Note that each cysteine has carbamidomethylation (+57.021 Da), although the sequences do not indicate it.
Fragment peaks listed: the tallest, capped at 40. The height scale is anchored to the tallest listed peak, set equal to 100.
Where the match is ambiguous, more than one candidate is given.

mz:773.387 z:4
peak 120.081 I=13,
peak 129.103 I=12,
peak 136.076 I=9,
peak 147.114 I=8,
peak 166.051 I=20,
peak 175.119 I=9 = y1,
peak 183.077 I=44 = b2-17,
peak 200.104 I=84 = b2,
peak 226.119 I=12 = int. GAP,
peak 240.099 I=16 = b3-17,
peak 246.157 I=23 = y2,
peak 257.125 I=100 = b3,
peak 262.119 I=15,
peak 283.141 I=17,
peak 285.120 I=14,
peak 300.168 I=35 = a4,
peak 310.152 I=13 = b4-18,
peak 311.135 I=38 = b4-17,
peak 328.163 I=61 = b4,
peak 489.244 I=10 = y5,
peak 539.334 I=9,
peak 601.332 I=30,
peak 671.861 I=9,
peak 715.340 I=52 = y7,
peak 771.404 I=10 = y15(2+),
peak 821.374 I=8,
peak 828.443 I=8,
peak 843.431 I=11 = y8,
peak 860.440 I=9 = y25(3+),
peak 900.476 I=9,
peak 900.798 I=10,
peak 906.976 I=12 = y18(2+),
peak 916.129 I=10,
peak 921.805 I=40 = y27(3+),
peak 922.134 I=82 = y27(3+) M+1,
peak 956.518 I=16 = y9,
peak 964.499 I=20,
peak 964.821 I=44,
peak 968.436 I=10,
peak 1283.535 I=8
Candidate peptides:
1. AQGAPSPSAHM[+15.9949]NLSALAEGQTVLKPEGGEAR (prob. 90%)
Modifications: oxidation on M11; Chemical formula: C129H212N40O46S; Calculated mass: 3089.5200 Da; Intensity explained: 70%; From protein: E3 ubiquitin-protein ligase RNF19B (RNF19B, Q6ZMZ0); Residues: 701-731; Order not shown by the fragments: A1-Q2, P5-S6, P7-L13, S14-L16, A17-V22, P25-E26, G27-E29

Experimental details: The sample originates from Homo sapiens. The protein sample was treated with trypsin for digestion. Note that fragmentation was by HCD.